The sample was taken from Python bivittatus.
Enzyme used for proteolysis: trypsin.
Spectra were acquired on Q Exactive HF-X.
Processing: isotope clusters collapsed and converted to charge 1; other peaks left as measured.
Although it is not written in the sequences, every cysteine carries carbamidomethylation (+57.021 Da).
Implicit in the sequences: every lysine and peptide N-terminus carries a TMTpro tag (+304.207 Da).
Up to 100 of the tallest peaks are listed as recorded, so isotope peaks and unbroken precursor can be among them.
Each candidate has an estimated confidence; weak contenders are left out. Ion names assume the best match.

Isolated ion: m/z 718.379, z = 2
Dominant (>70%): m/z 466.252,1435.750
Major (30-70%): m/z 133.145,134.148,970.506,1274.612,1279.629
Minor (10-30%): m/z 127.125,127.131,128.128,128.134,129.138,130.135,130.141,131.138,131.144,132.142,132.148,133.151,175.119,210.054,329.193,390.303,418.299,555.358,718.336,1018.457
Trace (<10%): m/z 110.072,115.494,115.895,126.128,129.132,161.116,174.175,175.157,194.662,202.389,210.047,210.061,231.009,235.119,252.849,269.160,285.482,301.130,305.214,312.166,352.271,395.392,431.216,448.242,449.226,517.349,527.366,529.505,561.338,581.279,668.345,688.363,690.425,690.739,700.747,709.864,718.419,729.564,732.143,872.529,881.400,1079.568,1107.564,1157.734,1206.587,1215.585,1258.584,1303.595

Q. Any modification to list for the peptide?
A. No.

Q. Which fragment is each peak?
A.
| m/z | ion |
|---|---|
| 175.119 | y1 |
| 329.193 | y3 |
| 466.252 | y4 |
| 581.279 | y5 |
| 881.400 | y7 |
| 1018.457 | y8 |
| 418.299 | b1 |
| 555.358 | b2 |
| 970.506 | b5 |
| 1107.564 | b6 |
| 312.166 | y3-NH3 |
| 448.242 | y4-H2O |
| 449.226 | y4-NH3 |
| 390.303 | a1 |
| 527.366 | a2 |
| 690.425 | a3 |
| 1079.568 | a6 |
| 709.864 | precursor-NH3(2+) |
| 1435.750 | precursor |
| 235.119 | int(HP) |
| 301.130 | int(HY) |
| 110.072 | immonium H |
| 305.214 | cleaved tag |
| 126.128 | reporter ion |
| 127.125 | reporter ion |
| 127.131 | reporter ion |
| 128.128 | reporter ion |
| 128.134 | reporter ion |
| 129.132 | reporter ion |
| 129.138 | reporter ion |
| 130.135 | reporter ion |
| 130.141 | reporter ion |
| 131.138 | reporter ion |
| 131.144 | reporter ion |
| 132.142 | reporter ion |
| 132.148 | reporter ion |
| 133.145 | reporter ion |
| 133.151 | reporter ion |
| 134.148 | reporter ion |

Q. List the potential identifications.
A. IHYHDHPGR [0.99]

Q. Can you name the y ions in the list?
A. y1, y3, y4, y5, y7 and y8.

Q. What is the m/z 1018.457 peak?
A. It is y8 at m/z 1018.457: the last 8 residues (HYHDHPGR), charge 1+.

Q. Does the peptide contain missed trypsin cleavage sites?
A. None present.